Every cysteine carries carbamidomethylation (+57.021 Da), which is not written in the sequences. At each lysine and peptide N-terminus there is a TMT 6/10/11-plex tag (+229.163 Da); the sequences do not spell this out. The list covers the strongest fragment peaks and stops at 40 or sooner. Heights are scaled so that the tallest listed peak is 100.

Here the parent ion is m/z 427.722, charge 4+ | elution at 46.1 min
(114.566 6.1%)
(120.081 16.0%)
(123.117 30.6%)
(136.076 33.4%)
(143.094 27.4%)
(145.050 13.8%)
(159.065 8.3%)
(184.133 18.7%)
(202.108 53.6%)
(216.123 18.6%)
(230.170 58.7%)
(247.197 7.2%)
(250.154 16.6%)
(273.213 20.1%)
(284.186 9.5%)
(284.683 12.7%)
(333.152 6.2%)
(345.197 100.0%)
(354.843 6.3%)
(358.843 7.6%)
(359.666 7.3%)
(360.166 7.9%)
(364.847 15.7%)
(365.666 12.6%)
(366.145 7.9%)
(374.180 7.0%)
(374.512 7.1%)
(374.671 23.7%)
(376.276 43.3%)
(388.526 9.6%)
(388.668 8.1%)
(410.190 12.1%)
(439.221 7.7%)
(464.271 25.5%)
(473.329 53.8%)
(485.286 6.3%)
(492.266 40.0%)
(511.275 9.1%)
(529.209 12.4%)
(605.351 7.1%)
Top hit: DFIYVSQDPK, carrying a calcium ion in place of two protons (+37.947 Da) at an undetermined site (90%)
Protein match: Trifunctional enzyme subunit beta, mitochondrial (Hadhb, Q99JY0) | Residues: 340-349
Fragment ions: immonium F 120.081 | immonium Y 136.076 | cleaved tag 230.170 | b1 345.197 | y1 376.276 | a2 464.271 | y2 473.329 | b2 492.266 | b3 605.351

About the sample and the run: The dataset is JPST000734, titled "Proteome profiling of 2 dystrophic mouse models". The origin of the sample is Mus musculus. Recorded for this sample: strain: C57BL/6 background; material: tibialis anterior muscle; health: mixed: healthy and Duchenne muscular dystrophy models; multiplexed genotypes: wild type, mdx, mdx52 (3 mice each); fraction: IEF fraction 22. Proteolysis: trypsin. Instrument and fragmentation method: Q Exactive, HCD.